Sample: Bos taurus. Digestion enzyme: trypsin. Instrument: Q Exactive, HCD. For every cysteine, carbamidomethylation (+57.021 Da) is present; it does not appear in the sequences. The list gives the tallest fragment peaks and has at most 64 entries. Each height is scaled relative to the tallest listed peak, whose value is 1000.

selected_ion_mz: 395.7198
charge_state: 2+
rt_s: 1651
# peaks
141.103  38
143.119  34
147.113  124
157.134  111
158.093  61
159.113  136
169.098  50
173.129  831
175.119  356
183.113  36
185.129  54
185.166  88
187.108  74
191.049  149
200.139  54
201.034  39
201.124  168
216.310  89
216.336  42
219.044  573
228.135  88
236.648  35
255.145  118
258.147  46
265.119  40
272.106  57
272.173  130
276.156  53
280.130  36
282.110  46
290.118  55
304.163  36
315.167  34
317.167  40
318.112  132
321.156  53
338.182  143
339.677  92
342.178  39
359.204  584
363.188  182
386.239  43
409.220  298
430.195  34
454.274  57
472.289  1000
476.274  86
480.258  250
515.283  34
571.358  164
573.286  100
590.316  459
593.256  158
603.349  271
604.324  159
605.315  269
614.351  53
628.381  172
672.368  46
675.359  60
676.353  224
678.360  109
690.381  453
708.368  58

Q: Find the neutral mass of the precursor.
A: 789.425 Da, i.e. (m/z − 1.00728) × 2.

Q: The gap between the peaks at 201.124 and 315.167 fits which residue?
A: The gap comes to 114.043. The residue that fits is asparagine (N), residue mass 114.043.

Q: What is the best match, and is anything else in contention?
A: SLNLSEK
Est. probability: 99%

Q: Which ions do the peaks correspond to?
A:
ion	m/z
y(1)	147.113
a(2)	173.129
b(2)-H2O	183.113
b(2)	201.124
y(2)-H2O	258.147
y(2)	276.156
b(3)	315.167
y(3)	363.188
y(4)	476.274
b(5)	515.283
y(5)-NH3	573.286
y(5)	590.316

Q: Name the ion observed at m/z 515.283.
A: The peak at m/z 515.283 is b(5): the first 5 residues (SLNLS), charge 1+.

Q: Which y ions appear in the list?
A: y1, y2, y3, y4 and y5.